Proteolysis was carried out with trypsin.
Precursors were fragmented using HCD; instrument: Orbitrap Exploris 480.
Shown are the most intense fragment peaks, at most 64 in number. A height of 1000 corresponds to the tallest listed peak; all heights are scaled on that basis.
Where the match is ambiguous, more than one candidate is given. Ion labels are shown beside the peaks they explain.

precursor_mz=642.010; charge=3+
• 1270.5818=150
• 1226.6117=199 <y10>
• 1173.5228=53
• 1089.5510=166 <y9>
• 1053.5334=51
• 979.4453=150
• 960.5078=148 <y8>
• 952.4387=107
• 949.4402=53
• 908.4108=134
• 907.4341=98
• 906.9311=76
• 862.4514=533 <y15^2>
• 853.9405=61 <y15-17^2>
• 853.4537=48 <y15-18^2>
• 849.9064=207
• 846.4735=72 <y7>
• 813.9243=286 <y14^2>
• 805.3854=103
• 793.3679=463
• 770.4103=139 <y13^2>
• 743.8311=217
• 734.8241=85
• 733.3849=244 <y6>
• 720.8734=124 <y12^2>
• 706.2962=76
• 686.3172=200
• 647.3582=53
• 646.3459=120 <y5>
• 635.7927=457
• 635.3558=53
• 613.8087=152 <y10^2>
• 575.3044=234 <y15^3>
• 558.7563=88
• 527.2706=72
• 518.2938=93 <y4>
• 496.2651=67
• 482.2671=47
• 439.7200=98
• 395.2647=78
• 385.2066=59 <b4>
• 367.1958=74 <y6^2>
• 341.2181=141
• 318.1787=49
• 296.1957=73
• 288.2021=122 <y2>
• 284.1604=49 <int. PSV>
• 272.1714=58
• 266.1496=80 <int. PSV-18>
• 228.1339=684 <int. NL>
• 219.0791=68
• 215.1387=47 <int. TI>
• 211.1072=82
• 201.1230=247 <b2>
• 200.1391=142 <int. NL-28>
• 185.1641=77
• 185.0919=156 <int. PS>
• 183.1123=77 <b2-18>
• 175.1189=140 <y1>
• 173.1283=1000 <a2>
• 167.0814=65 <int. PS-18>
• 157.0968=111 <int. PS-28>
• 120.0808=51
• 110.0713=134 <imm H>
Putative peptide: SLPSVTIHENLSQTEIR
Estimated probability: 0.99
Alternatives: n/a
Modifications: none
Chemical formula: C82H138N24O29
Explained intensity: 60%